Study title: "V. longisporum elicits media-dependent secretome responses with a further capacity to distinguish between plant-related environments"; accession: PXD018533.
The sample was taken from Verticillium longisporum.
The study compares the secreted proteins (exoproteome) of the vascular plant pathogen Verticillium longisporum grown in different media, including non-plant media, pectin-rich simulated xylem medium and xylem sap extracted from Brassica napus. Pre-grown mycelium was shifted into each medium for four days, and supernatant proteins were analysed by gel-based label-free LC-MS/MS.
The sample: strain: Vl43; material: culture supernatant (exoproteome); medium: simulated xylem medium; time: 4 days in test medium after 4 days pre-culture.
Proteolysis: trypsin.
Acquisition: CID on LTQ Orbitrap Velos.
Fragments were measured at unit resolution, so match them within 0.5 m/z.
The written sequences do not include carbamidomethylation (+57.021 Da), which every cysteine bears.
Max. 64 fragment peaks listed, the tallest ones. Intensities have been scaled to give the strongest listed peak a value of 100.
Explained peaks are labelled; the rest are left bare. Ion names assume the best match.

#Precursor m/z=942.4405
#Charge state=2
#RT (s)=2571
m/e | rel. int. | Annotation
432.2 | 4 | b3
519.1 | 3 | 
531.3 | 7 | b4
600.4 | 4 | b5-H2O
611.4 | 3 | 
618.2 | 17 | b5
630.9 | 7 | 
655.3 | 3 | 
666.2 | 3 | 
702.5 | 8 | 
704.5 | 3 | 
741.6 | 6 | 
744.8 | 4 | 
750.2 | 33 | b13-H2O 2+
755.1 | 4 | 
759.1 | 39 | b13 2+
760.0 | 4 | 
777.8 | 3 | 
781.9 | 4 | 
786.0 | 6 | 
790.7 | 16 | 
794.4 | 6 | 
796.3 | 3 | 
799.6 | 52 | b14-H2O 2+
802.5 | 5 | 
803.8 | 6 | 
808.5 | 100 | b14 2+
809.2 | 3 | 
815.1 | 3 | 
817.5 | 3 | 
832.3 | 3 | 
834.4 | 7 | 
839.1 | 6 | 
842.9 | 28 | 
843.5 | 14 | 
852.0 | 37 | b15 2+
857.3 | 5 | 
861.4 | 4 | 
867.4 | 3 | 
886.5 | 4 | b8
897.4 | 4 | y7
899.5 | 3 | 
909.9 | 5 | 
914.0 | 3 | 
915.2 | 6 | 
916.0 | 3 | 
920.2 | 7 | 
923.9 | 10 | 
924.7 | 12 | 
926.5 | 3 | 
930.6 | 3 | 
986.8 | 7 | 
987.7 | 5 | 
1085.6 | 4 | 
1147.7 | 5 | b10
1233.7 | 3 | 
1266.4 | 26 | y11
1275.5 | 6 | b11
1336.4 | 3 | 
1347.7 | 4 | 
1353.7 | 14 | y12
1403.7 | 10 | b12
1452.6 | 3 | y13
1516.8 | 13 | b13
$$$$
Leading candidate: FHFVSPGNTCQQIVSY
ID confidence: 0.99
Formula: C85H122N22O25S
Precursor mass error: -0.4 ppm
Bonds covered: 11 of 15
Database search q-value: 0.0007
Measured neutral mass: 1882.866 Da